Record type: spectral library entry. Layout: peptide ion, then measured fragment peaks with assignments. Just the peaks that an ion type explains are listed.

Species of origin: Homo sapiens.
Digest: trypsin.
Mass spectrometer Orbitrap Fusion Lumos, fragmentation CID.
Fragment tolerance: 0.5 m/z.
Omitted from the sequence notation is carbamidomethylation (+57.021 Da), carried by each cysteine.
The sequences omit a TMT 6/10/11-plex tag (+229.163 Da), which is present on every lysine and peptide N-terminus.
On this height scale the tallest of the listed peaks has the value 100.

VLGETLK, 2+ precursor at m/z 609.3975
301.27	25	a1+
329.22	51	b1+
376.25	71	y1+
442.26	22	b2+
489.39	11	y2+
499.34	10	b3+
590.37	20	y3+
600.35	37	p-H2O++
628.45	21	b4+
719.44	8	y4+
729.45	12	b5+
776.41	40	y5+
842.46	50	b6+
843.56	8	b6+ isotope
889.70	100	y6+
Est. probability: 99%

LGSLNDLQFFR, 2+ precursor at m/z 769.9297
315.23	9	a1+
343.23	18	b1+
400.41	6	b2+
452.16	6	y3-NH3+
487.30	10	b3+
600.37	9	b4+
710.37	100	y5+
714.36	8	b5+
825.39	6	y6+
829.45	86	b6+
942.53	9	b7+
1053.63	8	b8-NH3+
1070.59	12	b8+
1196.68	10	y10+
Est. probability: 99%

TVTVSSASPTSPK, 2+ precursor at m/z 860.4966
331.20	12	b1+
376.28	10	y1+
430.19	18	b2+
473.32	75	y2+
513.30	11	b3-H2O+
531.35	37	b3+
560.42	23	y3+
602.38	9	a4+
612.33	19	b4-H2O+
630.34	38	b4+
717.58	29	b5+
758.56	100	y5+
786.40	25	b6-H2O+
804.52	28	b6+
845.48	59	y6+
851.45	31	p-H2O++
875.61	29	b7+
916.54	21	y7+
962.64	82	b8+
1003.60	21	y8+
1072.77	6	y9-H2O+
1090.53	57	y9+
1160.79	15	b10+
1189.77	21	y10+
1229.76	13	b11-H2O+
1247.72	29	b11+
1248.54	6	b11+ isotope
1290.70	27	y11+
1291.62	7	y11+ isotope
1390.03	16	y12+
Est. probability: 99%

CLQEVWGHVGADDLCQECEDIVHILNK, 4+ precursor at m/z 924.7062
490.26	24	y2+
603.37	70	y3+
604.36	19	y3+ isotope
620.46	95	b8++
670.11	65	b9++
698.37	29	b10++ or y4-H2O+
716.39	43	y4+
760.38	19	b4+
791.60	41	b12++
849.14	48	b13++
853.69	66	y5+
859.47	34	b5+
865.82	36	y20+++
884.67	18	y21+++
952.56	15	y6+
985.65	32	b15++
994.52	100	b23+++
1031.99	44	b24+++
1045.65	23	b6+
1058.27	36	y15++
1102.57	48	b7+
1103.52	18	b7+ isotope
1114.31	38	b17++
1179.51	64	y18++
1229.38	26	y19++
1315.97	16	b20++
1372.85	32	b21++
1422.47	56	b22++
Est. probability: 99%